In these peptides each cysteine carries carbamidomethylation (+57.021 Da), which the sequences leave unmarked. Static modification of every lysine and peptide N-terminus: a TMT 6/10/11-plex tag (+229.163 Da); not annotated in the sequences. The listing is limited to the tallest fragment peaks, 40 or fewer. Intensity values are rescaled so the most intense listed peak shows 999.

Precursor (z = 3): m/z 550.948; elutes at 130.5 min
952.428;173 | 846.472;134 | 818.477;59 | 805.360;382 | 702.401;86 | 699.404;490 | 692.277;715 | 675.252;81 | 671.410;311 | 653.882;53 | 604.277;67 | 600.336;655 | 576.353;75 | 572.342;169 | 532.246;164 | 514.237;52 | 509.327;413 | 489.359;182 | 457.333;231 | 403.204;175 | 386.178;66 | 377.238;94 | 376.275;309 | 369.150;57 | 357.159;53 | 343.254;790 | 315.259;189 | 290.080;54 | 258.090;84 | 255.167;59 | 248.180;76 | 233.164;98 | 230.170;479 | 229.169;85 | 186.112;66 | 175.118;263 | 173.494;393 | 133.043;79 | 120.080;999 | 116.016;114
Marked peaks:
y1: 175.118
y3: 403.204
y4: 532.246
y5: 692.277
y6: 805.360
y7: 952.428
b1: 343.254
b3: 600.336
b4: 699.404
b5: 846.472
y3-NH3: 386.178
y4-H2O: 514.237
y5-NH3: 675.252
a1: 315.259
a3: 572.342
a4: 671.410
a5: 818.477
internal PC: 258.090
internal CE: 290.080
internal PCV: 357.159
F immonium: 120.080
C(cam) immonium: 133.043
tag ion: 230.170
Candidates: {"LPCVFICENNR": "very high"}
PTMs: only the fixed ones
Elemental formula: C68[13C]4H116N19[15N]O20S2
Calculated monoisotopic mass: 1649.8221 Da
Explained intensity: 73%
Observed mass: 1649.822 Da
Residues whose order the peaks leave open: P2-C3

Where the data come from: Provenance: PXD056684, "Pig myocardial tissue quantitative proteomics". The sample comes from Sus scrofa domesticus. Digestion of the proteins employed trypsin. The fragmentation method was HCD, and the measurements were made on Orbitrap Fusion.